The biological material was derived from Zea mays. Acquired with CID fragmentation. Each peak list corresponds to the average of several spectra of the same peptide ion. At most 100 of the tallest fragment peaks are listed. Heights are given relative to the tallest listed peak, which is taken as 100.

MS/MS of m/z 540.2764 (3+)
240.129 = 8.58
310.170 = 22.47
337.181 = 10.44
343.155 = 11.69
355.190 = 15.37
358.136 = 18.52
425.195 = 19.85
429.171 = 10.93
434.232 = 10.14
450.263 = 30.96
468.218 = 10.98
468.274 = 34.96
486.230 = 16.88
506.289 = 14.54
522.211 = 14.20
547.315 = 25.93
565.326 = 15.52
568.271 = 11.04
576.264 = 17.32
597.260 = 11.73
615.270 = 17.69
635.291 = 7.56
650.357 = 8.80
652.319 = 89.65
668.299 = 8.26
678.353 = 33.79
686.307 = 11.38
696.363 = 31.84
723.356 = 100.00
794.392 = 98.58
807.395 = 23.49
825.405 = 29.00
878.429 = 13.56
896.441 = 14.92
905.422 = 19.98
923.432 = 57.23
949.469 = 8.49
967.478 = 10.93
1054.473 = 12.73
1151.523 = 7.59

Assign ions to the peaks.
m/z 240.129: b2-H2O
m/z 310.170: y2
m/z 337.181: b3-H2O
m/z 343.155: int(LND)
m/z 355.190: b3
m/z 358.136: int(PME)
m/z 425.195: y3
m/z 429.171: int(PMEA)
m/z 450.263: b4-H2O
m/z 468.274: b4
m/z 522.211: y4-NH3
m/z 547.315: b5-H2O
m/z 565.326: b5
m/z 568.271: int(PLPME)
m/z 576.264: y10++
m/z 635.291: y5-NH3
m/z 652.319: y5
m/z 678.353: b6-H2O
m/z 696.363: b6
m/z 723.356: y6
m/z 794.392: y7
m/z 807.395: b7-H2O
m/z 825.405: b7
m/z 878.429: b8-H2O
m/z 896.441: b8
m/z 905.422: y8-H2O
m/z 923.432: y8
m/z 949.469: b9-H2O
m/z 967.478: b9
m/z 1054.473: y9
m/z 1151.523: y10

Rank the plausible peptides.
1. EKPLPMEAALNDYK (confident, 99%)

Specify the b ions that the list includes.
b3, b4, b5, b6, b7, b8 and b9.

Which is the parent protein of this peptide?
4-hydroxy-7-methoxy-3-oxo-3,4-dihydro-2H-1,4-benzoxazin-2-yl glucoside beta-D-glucosidase 2, chloroplastic (GLU2, Q41761), residues 467 to 480.

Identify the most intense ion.
m/z 723.356 represents y6, namely the last 6 residues (ALNDYK), charge 1+.

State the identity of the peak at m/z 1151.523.
The annotation at m/z 1151.523 is y10, which stands for the last 10 residues (PMEAALNDYK), charge 1+.